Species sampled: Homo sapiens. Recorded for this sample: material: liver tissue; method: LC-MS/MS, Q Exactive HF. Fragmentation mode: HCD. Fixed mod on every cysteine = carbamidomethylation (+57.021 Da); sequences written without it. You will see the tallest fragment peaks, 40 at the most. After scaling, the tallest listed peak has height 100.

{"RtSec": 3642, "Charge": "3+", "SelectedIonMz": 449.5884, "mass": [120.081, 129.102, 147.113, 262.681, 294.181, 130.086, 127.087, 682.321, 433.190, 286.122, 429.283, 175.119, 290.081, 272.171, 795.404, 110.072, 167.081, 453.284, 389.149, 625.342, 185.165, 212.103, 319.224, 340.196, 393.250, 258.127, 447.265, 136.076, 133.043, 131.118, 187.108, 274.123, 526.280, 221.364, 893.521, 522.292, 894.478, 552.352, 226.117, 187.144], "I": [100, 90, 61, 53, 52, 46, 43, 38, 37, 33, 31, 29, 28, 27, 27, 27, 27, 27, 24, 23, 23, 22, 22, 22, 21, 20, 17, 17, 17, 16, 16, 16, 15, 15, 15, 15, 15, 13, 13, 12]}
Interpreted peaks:
147.11  y1
294.18  y2
393.25  y3
522.29  y4
682.32  y5
795.40  y6
894.48  y7
625.34  y10(2+)
212.10  b2
340.20  b3
453.28  b4
552.35  b5
129.10  y1-H2O
130.09  y1-NH3
274.12  int. LC
290.08  int. CE
389.15  int. CEV
120.08  imm F
133.04  imm C(cam)
Ranked matches:
  PNKLVLCEVFK, near certain, 99%
Calculated mass: 1345.7428 Da
Backbone bonds with an ion: 10 of 10
Measured neutral mass: 1345.743 Da